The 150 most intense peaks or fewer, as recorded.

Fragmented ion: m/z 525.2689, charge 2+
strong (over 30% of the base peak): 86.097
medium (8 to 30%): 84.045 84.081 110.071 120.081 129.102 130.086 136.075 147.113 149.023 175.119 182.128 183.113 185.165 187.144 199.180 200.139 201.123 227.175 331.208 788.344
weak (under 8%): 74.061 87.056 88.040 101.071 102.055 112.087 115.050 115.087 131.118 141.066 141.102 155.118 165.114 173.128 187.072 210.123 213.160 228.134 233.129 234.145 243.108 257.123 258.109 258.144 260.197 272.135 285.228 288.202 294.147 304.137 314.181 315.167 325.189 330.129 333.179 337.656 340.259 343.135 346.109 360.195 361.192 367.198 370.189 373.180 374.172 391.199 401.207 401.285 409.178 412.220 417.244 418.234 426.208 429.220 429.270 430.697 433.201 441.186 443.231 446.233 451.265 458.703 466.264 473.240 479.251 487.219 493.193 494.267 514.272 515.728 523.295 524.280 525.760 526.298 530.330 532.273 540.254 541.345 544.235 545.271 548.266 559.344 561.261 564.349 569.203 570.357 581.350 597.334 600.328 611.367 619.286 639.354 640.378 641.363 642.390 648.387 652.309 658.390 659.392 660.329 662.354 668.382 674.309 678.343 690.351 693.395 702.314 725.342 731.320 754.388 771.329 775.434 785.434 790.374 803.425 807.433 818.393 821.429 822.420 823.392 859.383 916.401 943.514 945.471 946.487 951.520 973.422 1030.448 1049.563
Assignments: 175.119 y1 +R | 288.202 y2 +I | 451.265 y3 +Y | 564.349 y4 +L | 693.395 y5 +E | 807.433 y6 +N | 243.108 b2 +NQ | 87.056 a1 | 84.045 immonium E-18 | 86.097 immonium L/I | 101.071 immonium Q | 102.055 immonium E | 112.087 immonium R-17 | 136.075 immonium Y
Candidate sequences:
1. NQNELYIR - fairly confident, 90%
Molecular formula: C45H72N14O15
Calculated monoisotopic mass: 1048.5302 Da
Error: -6.6 ppm
Bond coverage: 6 of 7
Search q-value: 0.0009
Precursor neutral mass: 1048.523 Da
Order not shown by the fragments: N1-Q2

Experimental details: The specimen is from Schistosoma mansoni. Sample conditions: material: male head; time: adult, 45 days after mouse infection; sex: male. Cleavage enzyme: trypsin.